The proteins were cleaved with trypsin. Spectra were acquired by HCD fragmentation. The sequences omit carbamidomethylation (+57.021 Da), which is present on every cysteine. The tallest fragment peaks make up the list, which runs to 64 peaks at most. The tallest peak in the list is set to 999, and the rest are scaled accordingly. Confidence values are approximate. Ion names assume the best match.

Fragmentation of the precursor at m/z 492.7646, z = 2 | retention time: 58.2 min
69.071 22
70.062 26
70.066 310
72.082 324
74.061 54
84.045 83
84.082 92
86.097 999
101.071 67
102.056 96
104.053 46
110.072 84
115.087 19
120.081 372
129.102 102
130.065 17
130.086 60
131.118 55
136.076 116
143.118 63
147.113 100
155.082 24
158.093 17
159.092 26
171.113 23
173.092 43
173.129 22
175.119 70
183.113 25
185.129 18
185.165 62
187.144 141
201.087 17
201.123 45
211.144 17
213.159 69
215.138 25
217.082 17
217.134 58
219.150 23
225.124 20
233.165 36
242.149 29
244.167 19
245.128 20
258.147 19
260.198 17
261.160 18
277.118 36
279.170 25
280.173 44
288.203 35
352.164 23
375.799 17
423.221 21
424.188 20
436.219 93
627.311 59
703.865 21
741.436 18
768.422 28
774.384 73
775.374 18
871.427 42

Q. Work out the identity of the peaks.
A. 147.113 -> y1, 423.221 -> y3, 627.311 -> y5, 774.384 -> y6, 871.427 -> y7, 436.219 -> y7^2, 211.144 -> b2, 129.102 -> y1-H2O, 130.086 -> y1-NH3, 258.147 -> y2-H2O, 217.134 -> PF-CO internal, 245.128 -> PF internal, 277.118 -> FE internal, 352.164 -> FGF internal, 424.188 -> FFE internal, 70.066 -> imm P, 84.045 -> imm E-H2O, 84.082 -> imm K-NH3, 86.097 -> imm L/I, 102.056 -> imm E, 120.081 -> imm F

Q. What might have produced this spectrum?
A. IPFGFFEK [highly likely]

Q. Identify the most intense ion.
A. Peak m/z 86.097 -> imm L/I: the immonium ion of leucine or isoleucine.

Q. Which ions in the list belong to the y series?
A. y1, y3, y5, y6 and y7.

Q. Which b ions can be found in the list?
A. b2.